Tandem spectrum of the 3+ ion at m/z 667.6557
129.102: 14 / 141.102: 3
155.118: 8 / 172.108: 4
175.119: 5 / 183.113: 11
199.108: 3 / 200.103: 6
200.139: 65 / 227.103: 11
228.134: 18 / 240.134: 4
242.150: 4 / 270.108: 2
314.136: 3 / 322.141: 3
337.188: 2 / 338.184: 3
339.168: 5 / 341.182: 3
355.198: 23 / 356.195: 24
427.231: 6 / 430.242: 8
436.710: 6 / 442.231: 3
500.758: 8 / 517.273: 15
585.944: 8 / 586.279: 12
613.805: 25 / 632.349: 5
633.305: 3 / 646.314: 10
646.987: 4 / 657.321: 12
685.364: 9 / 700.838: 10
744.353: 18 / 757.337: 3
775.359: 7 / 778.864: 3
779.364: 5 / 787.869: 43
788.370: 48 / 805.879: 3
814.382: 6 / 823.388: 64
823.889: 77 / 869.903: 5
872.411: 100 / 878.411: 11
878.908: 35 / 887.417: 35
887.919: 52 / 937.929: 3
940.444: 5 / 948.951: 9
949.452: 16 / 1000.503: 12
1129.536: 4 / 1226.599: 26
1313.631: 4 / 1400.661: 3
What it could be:
1. NLQASSSSPEKPEESPASR: 99%
Monoisotopic mass: 1999.9447 Da | Intensity explained: 86% | Backbone bonds with an ion: 15 of 18 | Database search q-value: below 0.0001 | Protein's organism: Toxoplasma gondii | Order taken from the database: N1-L2, P16-S18
Peak annotations: internal QA-CO at 172.11; y1 at 175.12; internal PE-CO at 199.11; internal QA at 200.10; a2 at 200.14; internal PE at 227.10; b2 at 228.13; internal LQ at 242.15; internal SPE at 314.14; internal PEK-H2O at 337.19; b3-H2O at 338.18; b3-NH3 at 339.17; internal PEK at 355.20; b3 at 356.20; b4 at 427.23; y4 at 430.24; y8++ at 436.71; internal SPEK at 442.23; y9++ at 500.76; y5 at 517.27; b12++ at 613.81; y6 at 646.31; y12++ at 657.32; y13++ at 700.84; y14++ at 744.35; b8 at 775.36; y15-H2O++ at 778.86; y15-H2O++ isotope at 779.36; y15++ at 787.87; y15++ isotope at 788.37; y16-H2O++ at 814.38; y16++ at 823.39; y16++ isotope at 823.89; b9 at 872.41; y17-H2O++ at 878.41; y17-NH3++ at 878.91; y17++ at 887.42; y17++ isotope at 887.92; y9 at 1000.50; b12 at 1226.60; y12 at 1313.63; y13 at 1400.66

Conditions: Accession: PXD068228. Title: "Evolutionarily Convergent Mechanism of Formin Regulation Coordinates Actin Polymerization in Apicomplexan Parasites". Species: Toxoplasma gondii ME49. Recorded for this sample: strain: ME49; extract: in-gel tryptic digest. Proteolysis: trypsin. Instrument = Orbitrap Eclipse.